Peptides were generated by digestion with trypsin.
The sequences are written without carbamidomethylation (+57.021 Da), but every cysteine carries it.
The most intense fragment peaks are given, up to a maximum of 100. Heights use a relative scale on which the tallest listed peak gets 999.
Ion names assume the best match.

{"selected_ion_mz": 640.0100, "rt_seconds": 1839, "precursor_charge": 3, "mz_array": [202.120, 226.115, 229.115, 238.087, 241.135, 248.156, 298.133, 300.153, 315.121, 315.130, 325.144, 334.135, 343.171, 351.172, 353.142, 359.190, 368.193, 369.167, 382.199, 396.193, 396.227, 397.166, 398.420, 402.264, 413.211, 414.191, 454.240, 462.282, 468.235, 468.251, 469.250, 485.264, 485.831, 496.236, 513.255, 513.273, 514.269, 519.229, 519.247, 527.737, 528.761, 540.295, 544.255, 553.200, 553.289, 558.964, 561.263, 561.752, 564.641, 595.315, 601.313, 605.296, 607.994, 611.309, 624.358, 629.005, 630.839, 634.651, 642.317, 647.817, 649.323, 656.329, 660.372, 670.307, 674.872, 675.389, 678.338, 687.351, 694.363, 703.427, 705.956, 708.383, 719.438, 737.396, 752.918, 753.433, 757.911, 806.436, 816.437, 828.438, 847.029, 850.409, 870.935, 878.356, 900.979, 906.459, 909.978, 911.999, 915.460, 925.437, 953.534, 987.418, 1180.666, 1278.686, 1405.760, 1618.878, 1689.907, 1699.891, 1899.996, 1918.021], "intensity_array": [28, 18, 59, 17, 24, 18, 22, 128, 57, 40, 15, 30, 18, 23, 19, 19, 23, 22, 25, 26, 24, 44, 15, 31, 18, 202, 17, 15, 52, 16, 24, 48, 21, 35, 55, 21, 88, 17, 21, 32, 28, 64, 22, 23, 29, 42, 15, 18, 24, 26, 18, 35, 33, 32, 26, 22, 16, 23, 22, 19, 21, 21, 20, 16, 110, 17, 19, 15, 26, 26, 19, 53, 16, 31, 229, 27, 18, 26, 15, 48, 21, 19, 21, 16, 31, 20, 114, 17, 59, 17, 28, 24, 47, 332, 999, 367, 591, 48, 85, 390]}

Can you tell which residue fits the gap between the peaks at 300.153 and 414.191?
Observed difference: 114.038. Matching residue: asparagine (N). Residue mass: 114.043.

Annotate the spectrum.
y2 = 248.156; y4 = 462.282; y6 = 719.438; y8 = 953.534; y10 = 1180.666; y12 2+ = 674.872; y13 = 1405.760; y14 2+ = 752.918; y15 = 1618.878; y15 3+ = 540.295; y16 = 1689.907; y17 2+ = 909.978; b2 = 229.115; b3 = 300.153; b4 = 414.191; b5 = 513.273; y8-H2O 2+ = 468.251; y11-NH3 2+ = 630.839; y17-H2O 2+ = 900.979; b4-H2O = 396.193; b4-NH3 = 397.166; b5-NH3 = 496.236; precursor = 1918.021; internal EAN = 315.130; internal KET = 359.190

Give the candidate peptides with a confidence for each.
VEANVGAPQVAYKETITK (high)